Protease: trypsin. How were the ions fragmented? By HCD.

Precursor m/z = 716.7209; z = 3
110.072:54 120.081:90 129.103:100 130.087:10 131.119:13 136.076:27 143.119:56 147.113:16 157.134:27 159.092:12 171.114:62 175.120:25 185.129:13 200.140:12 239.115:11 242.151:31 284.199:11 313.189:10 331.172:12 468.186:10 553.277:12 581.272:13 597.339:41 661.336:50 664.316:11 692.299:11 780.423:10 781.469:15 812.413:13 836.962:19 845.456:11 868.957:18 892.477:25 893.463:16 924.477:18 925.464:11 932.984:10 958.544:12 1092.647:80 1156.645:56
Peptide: VAIQLNDTHPTLAIPELM(ox)R
ID confidence: firm, 99%
Chemical formula: C94H158N26O29S
Theoretical neutral mass: 2147.1409 Da
Precursor mass error: -0.0 ppm
Measured neutral mass: 2147.141 Da
Peaks accounted for: {"imm(H)": 110.072, "a2": 143.119, "b2": 171.114, "y1": 175.120, "b3": 284.199, "internal AIQ": 313.189, "y5++": 331.172, "internal NDTH": 468.186, "y5-CH4SO": 597.339, "y5": 661.336, "y14++": 812.413, "y15-CH4SO++": 836.962, "y7": 845.456, "y15++": 868.957, "y16-NH3++": 924.477, "y16++": 932.984, "y8": 958.544, "y10-CH4SO": 1092.647, "y10": 1156.645}